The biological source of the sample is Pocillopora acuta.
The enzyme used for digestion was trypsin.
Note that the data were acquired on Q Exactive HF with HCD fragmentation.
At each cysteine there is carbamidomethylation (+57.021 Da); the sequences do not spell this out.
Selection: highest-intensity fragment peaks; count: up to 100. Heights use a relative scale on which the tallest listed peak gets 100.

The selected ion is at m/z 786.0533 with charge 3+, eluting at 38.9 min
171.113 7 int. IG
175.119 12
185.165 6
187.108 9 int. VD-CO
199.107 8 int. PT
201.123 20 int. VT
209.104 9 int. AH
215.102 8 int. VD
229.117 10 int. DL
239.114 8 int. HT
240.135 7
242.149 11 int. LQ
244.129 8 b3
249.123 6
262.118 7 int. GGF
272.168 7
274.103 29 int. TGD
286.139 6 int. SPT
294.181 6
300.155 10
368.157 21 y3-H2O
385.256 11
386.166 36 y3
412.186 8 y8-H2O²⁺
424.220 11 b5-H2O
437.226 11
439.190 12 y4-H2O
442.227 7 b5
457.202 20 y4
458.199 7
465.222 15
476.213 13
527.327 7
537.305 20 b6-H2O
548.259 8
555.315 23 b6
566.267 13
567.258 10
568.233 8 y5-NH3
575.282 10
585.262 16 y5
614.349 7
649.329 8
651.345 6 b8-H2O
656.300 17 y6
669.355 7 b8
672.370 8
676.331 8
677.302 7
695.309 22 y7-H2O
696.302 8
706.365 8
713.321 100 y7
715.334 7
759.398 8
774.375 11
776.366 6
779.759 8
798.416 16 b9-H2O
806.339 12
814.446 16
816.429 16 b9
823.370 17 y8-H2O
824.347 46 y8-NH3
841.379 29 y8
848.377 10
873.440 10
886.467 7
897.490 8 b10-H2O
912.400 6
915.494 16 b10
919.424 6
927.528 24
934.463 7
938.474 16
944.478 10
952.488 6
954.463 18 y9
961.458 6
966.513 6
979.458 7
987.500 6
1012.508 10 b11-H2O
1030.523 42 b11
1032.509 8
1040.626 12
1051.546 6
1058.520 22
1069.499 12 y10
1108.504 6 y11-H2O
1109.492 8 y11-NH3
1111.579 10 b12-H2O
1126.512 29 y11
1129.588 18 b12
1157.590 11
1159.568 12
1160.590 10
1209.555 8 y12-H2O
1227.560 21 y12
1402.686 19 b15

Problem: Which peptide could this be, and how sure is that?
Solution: VGSPTIGGFVDVTGDLQGAQAHTE (99%)

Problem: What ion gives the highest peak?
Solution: You are looking at y7 at m/z 713.321, which corresponds to the last 7 residues (GAQAHTE), charge 1+.

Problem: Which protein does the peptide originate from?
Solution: Choloylglycine hydrolase/NAAA C-terminal domain-containing protein (PMEA_00025239, A0AAU9XLN9, Pocillopora meandrina), residues 346 to 369; number of other genes with the same peptide: 1.

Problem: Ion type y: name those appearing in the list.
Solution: y3, y4, y5, y6, y7, y8, y9, y10, y11 and y12.

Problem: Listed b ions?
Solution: b3, b5, b6, b8, b9, b10, b11, b12 and b15.